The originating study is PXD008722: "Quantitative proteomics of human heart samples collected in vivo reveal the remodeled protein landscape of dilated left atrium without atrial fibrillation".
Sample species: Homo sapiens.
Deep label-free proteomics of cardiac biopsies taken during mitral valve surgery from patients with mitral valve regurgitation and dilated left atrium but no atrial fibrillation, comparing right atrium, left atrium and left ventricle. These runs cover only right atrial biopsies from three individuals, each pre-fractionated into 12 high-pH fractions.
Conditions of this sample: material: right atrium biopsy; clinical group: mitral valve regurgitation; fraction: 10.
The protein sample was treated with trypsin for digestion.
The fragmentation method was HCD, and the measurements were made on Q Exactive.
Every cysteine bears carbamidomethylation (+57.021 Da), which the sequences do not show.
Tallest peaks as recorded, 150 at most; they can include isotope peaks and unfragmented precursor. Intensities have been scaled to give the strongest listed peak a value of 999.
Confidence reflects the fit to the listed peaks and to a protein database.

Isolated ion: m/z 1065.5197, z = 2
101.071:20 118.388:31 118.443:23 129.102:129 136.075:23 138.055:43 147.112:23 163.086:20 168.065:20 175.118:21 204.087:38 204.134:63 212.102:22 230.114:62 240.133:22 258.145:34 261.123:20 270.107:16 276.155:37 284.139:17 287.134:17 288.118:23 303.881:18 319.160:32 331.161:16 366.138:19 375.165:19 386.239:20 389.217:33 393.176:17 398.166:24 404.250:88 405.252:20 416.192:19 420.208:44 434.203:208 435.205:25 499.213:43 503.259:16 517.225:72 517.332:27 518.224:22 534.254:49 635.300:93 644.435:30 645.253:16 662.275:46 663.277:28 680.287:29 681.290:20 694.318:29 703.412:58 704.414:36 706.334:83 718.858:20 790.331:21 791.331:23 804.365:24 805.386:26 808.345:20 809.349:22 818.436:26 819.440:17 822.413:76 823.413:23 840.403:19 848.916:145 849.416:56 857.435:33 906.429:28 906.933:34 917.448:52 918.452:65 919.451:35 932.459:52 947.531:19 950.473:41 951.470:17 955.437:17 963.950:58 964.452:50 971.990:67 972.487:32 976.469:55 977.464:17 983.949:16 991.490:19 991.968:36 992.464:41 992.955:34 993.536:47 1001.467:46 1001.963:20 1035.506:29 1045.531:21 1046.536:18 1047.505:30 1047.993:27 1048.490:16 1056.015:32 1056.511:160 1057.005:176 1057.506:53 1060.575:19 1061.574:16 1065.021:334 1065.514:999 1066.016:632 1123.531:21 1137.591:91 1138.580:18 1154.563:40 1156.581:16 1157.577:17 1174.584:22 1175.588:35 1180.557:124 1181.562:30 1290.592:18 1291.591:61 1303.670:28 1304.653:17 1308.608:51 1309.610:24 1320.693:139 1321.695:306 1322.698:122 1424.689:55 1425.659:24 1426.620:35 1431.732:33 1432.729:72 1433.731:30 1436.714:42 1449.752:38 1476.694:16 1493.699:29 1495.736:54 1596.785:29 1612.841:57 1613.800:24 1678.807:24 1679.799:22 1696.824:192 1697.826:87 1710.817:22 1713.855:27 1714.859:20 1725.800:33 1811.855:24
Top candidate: KW(+3.99)DPYKQGFGNVATNTDGK - 90%
Mods: oxidation to kynurenine on W2
Calculated monoisotopic mass: 2129.0178 Da
Mass error: +3.3 ppm
Matched intensity: 58%
Bond coverage: 14 of 18
Protein: Fibrinogen beta chain (FGB, P02675)
Residues: 295-313
Species: Homo sapiens
Labelled peaks: y1+ (147.112), y2+ (204.134), y3+ (319.160), y4+ (420.208), y5+ (534.254), y6+ (635.300), y7+ (706.334), y10+ (976.469), y11+ (1123.531), y12+ (1180.557), y13+ (1308.608), y14+ (1436.714), y14++ (718.858), y16+ (1696.824), y16++ (848.916), y18++ (1001.467), b3+ (434.203), b5+ (694.318), b6+ (822.413), b7+ (950.473), b9+ (1154.563), b12+ (1424.689), b13+ (1495.736), b14+ (1596.785), b15+ (1710.817), b16+ (1811.855), b16++ (906.429), b17++ (963.950), y1-H2O+ (129.102), y5-NH3+ (517.225), y13-H2O+ (1290.592), y13-NH3+ (1291.591), y16-H2O+ (1678.807), y16-NH3++ (840.403), b3-H2O+ (416.192), b6-NH3+ (805.386), b7-H2O+ (932.459), b17-NH3++ (955.437), b18-NH3++ (983.949), precursor-H2O++ (1056.511), precursor++ (1065.514), PY internal (261.123), ATN internal (287.134), PYK internal (389.217), imm(Q) (101.071), imm(Y) (136.075), b3+ isotope (435.205), y5-NH3+ isotope (518.224), b6+ isotope (823.413), y16++ isotope (849.416), b16++ isotope (906.933), b7+ isotope (951.470), b17++ isotope (964.452), y10+ isotope (977.464), y18++ isotope (1001.963), precursor-H2O++ isotope (1057.005), precursor-H2O++ 2nd isotope (1057.506), precursor++ isotope (1066.016), y12+ isotope (1181.562), y13+ isotope (1309.610), y16-H2O+ isotope (1679.799), y16+ isotope (1697.826)